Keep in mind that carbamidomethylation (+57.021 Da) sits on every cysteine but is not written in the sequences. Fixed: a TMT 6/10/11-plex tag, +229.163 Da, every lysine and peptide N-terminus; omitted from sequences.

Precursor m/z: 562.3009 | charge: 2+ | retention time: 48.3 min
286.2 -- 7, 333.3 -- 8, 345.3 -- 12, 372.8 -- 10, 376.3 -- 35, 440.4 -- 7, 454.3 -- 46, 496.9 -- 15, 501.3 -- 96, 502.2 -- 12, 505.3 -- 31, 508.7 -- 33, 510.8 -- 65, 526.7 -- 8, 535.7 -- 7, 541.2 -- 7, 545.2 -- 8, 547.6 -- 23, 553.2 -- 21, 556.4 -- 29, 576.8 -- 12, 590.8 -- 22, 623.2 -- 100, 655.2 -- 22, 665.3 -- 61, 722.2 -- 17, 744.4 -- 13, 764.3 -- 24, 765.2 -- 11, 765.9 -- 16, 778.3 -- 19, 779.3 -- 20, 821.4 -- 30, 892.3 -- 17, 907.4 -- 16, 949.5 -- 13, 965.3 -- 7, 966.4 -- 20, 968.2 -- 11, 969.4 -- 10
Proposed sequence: DYDVVAGR (prob. 99%)
Elemental formula: C46[13C]4H79N12[15N]O16; Precursor mass error: +0.0 ppm; Matched intensity: 37%; Bond coverage: 6 of 7; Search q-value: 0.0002; Protein match: Teneurin-1 (Tenm1, Q9WTS4); Residues: 2383-2390; Neutral mass: 1122.587 Da
Annotation:
286.2	y(3)-NH3
345.3	b(1)
501.3	y(5)
502.2	y(5) isotope
553.2	prec-H2O++
623.2	b(3)
722.2	b(4)
779.3	y(7)
821.4	b(5)
892.3	b(6)
949.5	b(7)

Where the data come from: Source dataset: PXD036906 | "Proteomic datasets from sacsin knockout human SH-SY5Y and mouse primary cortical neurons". The sample material stems from Mus musculus. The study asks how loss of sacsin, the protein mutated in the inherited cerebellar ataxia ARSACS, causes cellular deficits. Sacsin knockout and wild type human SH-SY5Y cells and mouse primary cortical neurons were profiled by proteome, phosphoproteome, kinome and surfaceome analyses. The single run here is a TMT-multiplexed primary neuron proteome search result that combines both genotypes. The protein sample was treated with trypsin for digestion. The fragments were produced by CID. The fragment scans are low resolution (about ±0.5 m/z).